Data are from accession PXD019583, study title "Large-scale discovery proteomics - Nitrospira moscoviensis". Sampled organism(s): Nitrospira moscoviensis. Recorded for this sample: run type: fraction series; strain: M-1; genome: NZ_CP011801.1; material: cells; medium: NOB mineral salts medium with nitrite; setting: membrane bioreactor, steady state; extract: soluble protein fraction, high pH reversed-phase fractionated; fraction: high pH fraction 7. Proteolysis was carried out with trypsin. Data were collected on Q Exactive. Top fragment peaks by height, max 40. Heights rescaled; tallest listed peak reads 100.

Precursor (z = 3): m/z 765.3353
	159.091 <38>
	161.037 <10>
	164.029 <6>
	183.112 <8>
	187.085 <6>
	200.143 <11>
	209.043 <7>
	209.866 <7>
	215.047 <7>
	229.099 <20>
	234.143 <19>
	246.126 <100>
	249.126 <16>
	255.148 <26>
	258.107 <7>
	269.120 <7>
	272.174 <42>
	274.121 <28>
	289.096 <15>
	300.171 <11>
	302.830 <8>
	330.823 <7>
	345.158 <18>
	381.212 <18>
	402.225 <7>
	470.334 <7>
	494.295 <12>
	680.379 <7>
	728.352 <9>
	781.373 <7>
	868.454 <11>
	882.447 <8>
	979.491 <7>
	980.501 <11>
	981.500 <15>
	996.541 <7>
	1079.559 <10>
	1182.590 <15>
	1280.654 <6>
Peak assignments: y2+ +SK (234.14), y3+ +F (381.21), y4+ +L (494.30), y5+ +W (680.38), y7+ +ST (868.45), y8+ +K (996.54), b2+ +C[+57.0215]L (274.12), b3+ +A (345.16), a2+ (246.13), internal-WL-CO (272.17), internal-C[+57.0215]Q (289.10), internal-WL (300.17), immonium W (159.09)
Rank 1: C[+57.0215]LAC[+57.0215]QTC[+57.0215]SMADKSTWLFSK, probability 90%
PTMs: carbamidomethylation on C1, carbamidomethylation on C4 and carbamidomethylation on C7 | Chemical formula: C96H152N26O31S4 | Backbone bonds with an ion: 8 of 18 | Precursor neutral mass: 2292.984 Da | Order taken from the database: C1-L2, C4-D11, S13-T14, S18-K19